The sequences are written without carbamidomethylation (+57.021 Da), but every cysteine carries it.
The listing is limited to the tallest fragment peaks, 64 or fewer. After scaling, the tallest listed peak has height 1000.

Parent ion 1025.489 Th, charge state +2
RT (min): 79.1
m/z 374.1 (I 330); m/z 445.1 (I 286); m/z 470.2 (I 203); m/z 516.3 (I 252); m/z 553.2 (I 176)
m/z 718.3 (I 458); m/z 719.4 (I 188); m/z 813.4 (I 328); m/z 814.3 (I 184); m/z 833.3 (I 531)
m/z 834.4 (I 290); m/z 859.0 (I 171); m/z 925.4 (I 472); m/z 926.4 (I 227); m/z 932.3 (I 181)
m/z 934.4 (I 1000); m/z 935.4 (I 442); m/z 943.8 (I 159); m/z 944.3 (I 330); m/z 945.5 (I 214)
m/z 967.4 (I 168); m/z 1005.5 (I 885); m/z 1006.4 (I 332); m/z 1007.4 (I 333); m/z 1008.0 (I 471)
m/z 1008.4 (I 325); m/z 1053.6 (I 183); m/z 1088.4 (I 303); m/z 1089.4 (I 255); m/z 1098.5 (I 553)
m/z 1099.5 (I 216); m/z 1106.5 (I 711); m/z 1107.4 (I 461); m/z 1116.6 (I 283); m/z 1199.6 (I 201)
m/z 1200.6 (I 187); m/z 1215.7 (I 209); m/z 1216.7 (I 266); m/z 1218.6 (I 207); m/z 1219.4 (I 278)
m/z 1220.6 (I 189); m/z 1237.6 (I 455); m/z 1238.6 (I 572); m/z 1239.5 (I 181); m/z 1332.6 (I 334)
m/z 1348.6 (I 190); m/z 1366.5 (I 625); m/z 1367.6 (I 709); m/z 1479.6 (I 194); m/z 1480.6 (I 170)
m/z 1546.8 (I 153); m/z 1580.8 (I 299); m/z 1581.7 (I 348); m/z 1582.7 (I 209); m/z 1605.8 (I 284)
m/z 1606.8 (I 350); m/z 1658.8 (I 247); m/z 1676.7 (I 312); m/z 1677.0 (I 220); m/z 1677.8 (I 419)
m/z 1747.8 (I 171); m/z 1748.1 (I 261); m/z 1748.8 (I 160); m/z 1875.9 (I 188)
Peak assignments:
374.1	y3 +AQR
445.1	y4 +A
516.3	y5 +A
718.3	y7 +SD
833.3	y8 +D
934.4	y9 +T
1005.5	y10 +A
1106.5	y11 +T
1237.6	y12 +M
1366.5	y13 +E
1479.6	y14 +L
1580.8	y15 +T
470.2	b5
813.4	b8 +TLE
944.3	b9 +M
1116.6	b11 +TA
1332.6	b13 +TD
1605.8	b16 +SDA
1676.7	b17 +A
1747.8	b18 +A
1875.9	b19 +Q
1219.4	y12-H2O
1348.6	y13-H2O
553.2	b6-H2O
1098.5	b11-H2O
1199.6	b12-H2O
1658.8	b17-H2O
719.4	y7 isotope
814.3	b8 isotope
834.4	y8 isotope
935.4	y9 isotope
945.5	b9 isotope
1006.4	y10 isotope
1099.5	b11-H2O isotope
1107.4	y11 isotope
1200.6	b12-H2O isotope
1480.6	y14 isotope
1581.7	y15 isotope
1606.8	b16 isotope
Candidate peptides:
1. ADLGITLEMTATDSDAAAQR (prob. 99%)
Modifications: none; Elemental formula: C83H140N24O34S; Calculated monoisotopic mass: 2048.9684 Da; Cleavages seen: 14 of 19; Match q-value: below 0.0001; Observed mass: 2048.963 Da

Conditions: This sample is of Rhizobium cf. leguminosarum origin. Sample details: material: whole cell lysate; treatment: sulfoquinovose. Protein cleavage by trypsin. Mass spectrometer LTQ Orbitrap Elite, fragmentation CID. Low-resolution MS/MS; allow 0.5 m/z on fragment masses.